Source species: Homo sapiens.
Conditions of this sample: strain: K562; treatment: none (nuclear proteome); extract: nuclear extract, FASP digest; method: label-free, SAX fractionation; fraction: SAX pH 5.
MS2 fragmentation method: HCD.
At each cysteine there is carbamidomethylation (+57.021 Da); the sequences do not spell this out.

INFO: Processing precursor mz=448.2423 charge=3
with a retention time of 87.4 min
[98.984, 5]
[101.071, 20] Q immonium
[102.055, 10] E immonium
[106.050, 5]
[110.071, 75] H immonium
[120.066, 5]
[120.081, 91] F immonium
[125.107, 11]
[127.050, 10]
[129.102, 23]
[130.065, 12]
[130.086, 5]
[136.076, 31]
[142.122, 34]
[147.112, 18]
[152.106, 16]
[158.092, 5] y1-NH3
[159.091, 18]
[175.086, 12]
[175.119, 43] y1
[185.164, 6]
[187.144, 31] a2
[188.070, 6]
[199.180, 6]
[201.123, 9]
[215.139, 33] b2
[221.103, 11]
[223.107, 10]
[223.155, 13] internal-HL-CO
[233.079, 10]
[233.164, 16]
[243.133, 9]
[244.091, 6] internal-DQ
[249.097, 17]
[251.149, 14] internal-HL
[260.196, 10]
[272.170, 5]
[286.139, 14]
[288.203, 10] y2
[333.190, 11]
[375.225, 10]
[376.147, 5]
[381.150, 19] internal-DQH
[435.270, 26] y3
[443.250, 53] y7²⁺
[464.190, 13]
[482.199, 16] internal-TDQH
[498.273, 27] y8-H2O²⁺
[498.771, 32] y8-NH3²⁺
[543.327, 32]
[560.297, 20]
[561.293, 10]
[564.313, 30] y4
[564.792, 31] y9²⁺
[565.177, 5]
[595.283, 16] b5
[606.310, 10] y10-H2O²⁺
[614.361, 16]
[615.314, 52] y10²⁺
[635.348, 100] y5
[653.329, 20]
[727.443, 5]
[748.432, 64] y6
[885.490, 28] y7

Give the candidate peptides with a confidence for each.
LTDQHLAEFLR 99%

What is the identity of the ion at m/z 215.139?
The signal at m/z 215.139 is annotated b2: the first 2 residues (LT), charge 1+.

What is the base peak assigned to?
m/z 635.348: y5, the last 5 residues (AEFLR), charge 1+.

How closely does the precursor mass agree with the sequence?
By calculation the m/z is 448.2420, which means an error of +0.7 ppm.

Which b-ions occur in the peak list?
b2 and b5.